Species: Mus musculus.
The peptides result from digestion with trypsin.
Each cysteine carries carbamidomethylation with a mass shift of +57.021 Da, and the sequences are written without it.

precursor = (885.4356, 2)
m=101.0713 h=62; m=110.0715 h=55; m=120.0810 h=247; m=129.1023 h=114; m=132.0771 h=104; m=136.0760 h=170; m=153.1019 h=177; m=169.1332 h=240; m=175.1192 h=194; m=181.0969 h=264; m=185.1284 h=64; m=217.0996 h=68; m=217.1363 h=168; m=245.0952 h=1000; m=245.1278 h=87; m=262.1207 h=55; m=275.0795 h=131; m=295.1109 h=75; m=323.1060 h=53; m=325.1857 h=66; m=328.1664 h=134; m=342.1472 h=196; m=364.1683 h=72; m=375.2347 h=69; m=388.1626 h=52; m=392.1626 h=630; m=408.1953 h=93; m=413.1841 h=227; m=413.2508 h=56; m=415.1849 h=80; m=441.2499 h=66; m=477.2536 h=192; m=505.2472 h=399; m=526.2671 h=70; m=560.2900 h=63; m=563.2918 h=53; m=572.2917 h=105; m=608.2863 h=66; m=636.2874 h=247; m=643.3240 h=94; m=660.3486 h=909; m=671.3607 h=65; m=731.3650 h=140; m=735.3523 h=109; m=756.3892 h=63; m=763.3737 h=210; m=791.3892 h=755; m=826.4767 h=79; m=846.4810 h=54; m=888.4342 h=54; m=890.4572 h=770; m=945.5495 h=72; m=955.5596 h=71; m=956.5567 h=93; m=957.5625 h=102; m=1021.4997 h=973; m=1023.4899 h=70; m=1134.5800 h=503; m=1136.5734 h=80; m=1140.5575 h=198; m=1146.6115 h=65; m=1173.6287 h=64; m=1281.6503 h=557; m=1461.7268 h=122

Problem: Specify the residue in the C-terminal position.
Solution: Arginine [R].

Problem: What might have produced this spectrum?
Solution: LMPM(+15.99)FLMVMPGMISR
Assignment confidence: confident, 99%
Runners-up: none

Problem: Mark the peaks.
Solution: 175.12 y1, 375.23 y3, 563.29 y5, 660.35 y6, 791.39 y7, 890.46 y8, 1021.50 y9, 1134.58 y10, 1281.65 y11, 763.37 y13^2+, 636.29 b5, 643.32 y6-NH3, 572.29 b5-CH4SO, 731.37 b6-H2O, 217.14 a2, 217.10 internal PM(+15.99)-CO, 245.10 internal PM(+15.99), 295.11 internal M(+15.99)F, 328.17 internal VMP, 392.16 internal PM(+15.99)F, 408.20 internal M(+15.99)FL, 505.25 internal PM(+15.99)FL, 735.35 internal PM(+15.99)FLMV, 120.08 imm(F)

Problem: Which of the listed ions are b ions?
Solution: b5.

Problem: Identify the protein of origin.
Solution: Sodium/glucose cotransporter 2 (Slc5a2, Q923I7), residues 320 to 334.

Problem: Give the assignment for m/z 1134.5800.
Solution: That peak, m/z 1134.5800, is y10: the last 10 residues (LMVMPGMISR), charge 1+.